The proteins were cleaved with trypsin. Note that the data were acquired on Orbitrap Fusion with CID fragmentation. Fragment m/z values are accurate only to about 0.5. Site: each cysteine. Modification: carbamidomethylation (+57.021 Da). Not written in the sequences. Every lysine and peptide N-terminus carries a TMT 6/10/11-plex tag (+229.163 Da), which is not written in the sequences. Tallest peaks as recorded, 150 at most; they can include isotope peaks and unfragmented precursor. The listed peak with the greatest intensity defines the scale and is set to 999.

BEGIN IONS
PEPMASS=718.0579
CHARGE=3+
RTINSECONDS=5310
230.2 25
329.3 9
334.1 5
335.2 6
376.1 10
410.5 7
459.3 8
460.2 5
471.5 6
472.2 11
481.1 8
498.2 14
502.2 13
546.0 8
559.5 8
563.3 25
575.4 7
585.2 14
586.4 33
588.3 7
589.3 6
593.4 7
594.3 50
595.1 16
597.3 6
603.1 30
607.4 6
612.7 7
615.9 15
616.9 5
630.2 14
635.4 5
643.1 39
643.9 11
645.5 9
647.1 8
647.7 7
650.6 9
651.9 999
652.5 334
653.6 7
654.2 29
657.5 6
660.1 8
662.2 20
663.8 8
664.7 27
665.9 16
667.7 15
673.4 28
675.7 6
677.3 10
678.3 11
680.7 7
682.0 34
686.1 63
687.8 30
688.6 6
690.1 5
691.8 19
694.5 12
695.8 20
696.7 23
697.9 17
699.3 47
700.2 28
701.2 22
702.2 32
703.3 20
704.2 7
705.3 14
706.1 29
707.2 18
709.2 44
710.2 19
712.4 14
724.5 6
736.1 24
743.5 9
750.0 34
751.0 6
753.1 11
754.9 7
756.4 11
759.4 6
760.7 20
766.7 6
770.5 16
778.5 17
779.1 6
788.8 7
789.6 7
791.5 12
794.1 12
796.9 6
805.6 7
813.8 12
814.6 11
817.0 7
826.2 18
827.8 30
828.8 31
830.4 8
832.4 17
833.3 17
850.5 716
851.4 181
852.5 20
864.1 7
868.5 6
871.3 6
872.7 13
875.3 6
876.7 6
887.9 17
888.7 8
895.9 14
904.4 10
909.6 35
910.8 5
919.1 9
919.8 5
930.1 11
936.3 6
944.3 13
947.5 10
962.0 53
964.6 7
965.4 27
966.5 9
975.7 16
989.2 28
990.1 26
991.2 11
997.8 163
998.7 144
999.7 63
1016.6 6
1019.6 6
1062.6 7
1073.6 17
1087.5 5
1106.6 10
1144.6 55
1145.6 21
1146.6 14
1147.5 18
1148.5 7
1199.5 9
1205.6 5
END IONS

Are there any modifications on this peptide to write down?
The answer is no.

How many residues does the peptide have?
15 amino acid residues.

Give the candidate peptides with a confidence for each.
GSQTNLKDPVGVYCR
Confidence: very high
Alternatives: -

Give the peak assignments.
* 594.3 = b7++
* 651.9 = b8++
* 654.2 = y5
* 699.3 = b5-H2O
* 700.2 = b5-H2O M+1
* 750.0 = b10++
* 827.8 = b12++
* 850.5 = y7
* 851.4 = y7 M+1
* 909.6 = b13++
* 965.4 = y8
* 966.5 = y8 M+1

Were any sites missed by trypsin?
1, on the C-terminal side of K7.

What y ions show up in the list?
y5, y7 and y8.

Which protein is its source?
Kinesin-like protein KIF23 (KIF23, Q02241), residues 17 to 31.